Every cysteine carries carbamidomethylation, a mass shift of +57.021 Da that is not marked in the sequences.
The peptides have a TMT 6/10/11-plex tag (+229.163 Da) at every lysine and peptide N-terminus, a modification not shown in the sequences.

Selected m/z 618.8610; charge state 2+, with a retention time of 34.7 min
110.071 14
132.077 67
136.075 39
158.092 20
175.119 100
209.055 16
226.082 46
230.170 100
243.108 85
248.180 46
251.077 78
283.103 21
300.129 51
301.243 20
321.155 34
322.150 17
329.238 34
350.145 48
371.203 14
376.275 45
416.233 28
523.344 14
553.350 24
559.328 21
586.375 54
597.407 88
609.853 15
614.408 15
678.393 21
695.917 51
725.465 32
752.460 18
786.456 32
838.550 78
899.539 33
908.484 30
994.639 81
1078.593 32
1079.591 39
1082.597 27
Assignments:
  175.119 y(1) +R
  678.393 y(6)
  908.484 y(8) +TE
  329.238 b(1) +V
  559.328 b(3) +TE
  786.456 b(6) +LGG
  899.539 b(7) +L
  158.092 y(1)-NH3
  321.155 y(2)-NH3
  301.243 a(1)
  609.853 prec-H2O²⁺
  136.075 imm. Y
  230.170 whole tag
Proposed sequence: VTELGGLYR (prob. 99%)
Modified residues: only the fixed ones
Formula: C53[13C]4H94N13[15N]O16
Monoisotopic mass: 1235.7077 Da
Error: -0.2 ppm
Explained intensity: 31%
Bond coverage: 5 of 8
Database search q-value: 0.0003
Residues the ladder does not order: T2-E3, L4-G6

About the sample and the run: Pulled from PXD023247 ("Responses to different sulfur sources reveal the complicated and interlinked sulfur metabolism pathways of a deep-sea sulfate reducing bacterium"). Organism: Oceanidesulfovibrio marinus. Sample conditions: run type: fraction series; strain: CS1; material: cells. Protease used: trypsin. Instrument and fragmentation method: Q Exactive Plus, HCD.